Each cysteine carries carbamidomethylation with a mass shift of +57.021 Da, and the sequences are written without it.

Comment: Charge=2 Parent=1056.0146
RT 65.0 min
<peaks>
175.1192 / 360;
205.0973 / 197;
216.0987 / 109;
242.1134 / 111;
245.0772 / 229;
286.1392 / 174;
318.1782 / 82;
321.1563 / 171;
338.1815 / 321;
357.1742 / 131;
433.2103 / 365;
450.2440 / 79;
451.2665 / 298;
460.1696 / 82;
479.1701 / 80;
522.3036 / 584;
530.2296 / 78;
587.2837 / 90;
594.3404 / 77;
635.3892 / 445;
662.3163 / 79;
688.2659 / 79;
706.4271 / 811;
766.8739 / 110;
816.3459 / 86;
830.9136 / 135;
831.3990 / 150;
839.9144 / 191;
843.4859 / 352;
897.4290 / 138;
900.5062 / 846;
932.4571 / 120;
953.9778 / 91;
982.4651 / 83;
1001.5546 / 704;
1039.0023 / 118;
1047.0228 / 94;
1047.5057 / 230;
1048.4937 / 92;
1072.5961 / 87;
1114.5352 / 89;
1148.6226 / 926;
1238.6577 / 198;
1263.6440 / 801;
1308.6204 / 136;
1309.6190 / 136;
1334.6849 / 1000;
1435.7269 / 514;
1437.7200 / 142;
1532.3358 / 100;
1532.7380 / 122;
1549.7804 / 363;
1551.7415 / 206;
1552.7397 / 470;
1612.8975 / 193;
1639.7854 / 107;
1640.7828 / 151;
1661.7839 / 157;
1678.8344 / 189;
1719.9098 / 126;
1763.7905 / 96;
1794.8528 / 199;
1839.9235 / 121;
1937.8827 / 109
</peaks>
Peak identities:
mz,ion
175.12,y1+
338.18,y2+
451.27,y3+
522.30,y4+
635.39,y5+
706.43,y6+
843.49,y7+
900.51,y8+
1001.55,y9+
1148.62,y10+
1263.64,y11+
1334.68,y12+
1435.73,y13+
1549.78,y14+
1678.83,y15+
839.91,y15++
897.43,y16++
953.98,y17++
205.10,b2+
318.18,b3+
433.21,b4+
321.16,y2-NH3+
1532.74,y14-NH3+
766.87,y14-NH3++
1661.78,y15-NH3+
830.91,y15-H2O++
831.40,y15-NH3++
1047.51,p-NH3++
216.10,internal NT
245.08,internal DE
286.14,internal GLD
460.17,internal DENT
Candidates:
1) FGLDENTADFTGHALALYR	99%
Calculated mass: 2110.0120 Da
Mass error: +1.3 ppm
Share of listed intensity explained: 73%
Backbone bonds with an ion: 17 of 18
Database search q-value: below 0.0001
Neutral mass: 2110.015 Da
Residues the ladder does not order: F1-G2

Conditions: Protein digestion was performed with trypsin. The experiment used HCD for fragmentation.